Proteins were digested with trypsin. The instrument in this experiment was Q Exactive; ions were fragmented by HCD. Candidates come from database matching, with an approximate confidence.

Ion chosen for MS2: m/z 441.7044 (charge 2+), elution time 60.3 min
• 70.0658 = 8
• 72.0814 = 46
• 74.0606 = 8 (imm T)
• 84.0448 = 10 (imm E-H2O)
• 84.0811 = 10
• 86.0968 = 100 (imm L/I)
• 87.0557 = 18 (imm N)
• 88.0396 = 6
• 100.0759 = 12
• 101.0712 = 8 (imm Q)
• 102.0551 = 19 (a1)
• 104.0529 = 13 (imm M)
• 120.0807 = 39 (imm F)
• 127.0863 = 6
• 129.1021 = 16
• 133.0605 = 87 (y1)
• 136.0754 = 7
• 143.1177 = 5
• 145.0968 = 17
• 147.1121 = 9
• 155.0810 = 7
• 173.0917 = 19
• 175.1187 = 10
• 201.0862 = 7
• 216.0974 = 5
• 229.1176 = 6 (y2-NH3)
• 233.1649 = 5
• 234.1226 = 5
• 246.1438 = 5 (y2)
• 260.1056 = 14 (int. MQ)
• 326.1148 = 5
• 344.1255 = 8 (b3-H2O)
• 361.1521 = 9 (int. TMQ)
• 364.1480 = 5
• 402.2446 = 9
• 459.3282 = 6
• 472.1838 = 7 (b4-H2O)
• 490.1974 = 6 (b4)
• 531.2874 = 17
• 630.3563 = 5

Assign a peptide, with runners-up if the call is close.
{"ETMQFLN": 0.90}

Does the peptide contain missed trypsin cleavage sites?
No.

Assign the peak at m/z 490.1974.
Peak at m/z 490.1974, assigned b4: the first 4 residues (ETMQ), charge 1+.